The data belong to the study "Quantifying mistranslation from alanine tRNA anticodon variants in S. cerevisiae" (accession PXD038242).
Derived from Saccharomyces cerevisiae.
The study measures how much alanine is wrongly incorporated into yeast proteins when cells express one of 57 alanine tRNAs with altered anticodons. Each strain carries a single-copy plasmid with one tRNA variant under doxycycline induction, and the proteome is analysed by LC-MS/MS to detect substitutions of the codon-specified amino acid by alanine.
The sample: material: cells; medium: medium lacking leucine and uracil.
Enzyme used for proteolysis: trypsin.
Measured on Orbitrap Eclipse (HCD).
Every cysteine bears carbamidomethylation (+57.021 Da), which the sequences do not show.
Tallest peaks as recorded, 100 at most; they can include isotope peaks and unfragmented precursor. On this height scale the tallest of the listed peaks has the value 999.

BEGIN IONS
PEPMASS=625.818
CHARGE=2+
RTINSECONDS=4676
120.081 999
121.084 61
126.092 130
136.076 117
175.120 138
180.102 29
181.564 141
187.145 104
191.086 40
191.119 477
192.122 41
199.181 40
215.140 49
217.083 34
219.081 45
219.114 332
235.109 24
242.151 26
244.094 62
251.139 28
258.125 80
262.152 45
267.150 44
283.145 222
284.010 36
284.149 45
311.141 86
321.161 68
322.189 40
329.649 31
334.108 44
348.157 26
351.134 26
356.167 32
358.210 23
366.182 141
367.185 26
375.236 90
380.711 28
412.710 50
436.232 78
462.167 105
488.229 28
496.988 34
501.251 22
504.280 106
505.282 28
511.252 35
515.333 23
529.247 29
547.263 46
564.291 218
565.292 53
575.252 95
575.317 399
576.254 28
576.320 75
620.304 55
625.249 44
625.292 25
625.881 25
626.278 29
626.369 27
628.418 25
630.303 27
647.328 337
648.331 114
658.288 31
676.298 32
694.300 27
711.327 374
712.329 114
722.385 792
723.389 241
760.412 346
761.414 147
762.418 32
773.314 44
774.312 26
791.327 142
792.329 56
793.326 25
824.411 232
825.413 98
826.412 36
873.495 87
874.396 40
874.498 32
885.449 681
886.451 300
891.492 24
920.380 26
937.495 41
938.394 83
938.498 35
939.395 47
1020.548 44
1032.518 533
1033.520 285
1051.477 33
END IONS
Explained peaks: imm. F at 120.081; imm. F iso1 at 121.084; imm. Y at 136.076; y1+ at 175.120; a2+ at 191.119; a2+ iso1 at 192.122; b2+ at 219.114; y2+ at 262.152; internal FY-CO at 283.145; internal FY-CO iso1 at 284.149; internal FY at 311.141; internal FAE at 348.157; y3-NH3+ at 358.210; b3+ at 366.182; b3+ iso1 at 367.185; y3+ at 375.236; a4+ at 501.251; y4+ at 504.280; y4+ iso1 at 505.282; b4+ at 529.247; y5+ at 575.317; y5+ iso1 at 576.320; y6+ at 722.385; y6+ iso1 at 723.389; y7+ at 885.449; y7+ iso1 at 886.451; y8+ at 1032.518; y8+ iso1 at 1033.520
Proposed peptide: AFFYFAELSR
Est. probability: 99%
Next best: none
Calculated monoisotopic mass: 1249.6132 Da | Matched intensity: 56% | Bonds covered: 8 of 9 | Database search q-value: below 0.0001 | From protein: 5'-3' exoribonuclease 2 (RAT1, Q02792) | Residues the ladder does not order: A1-F2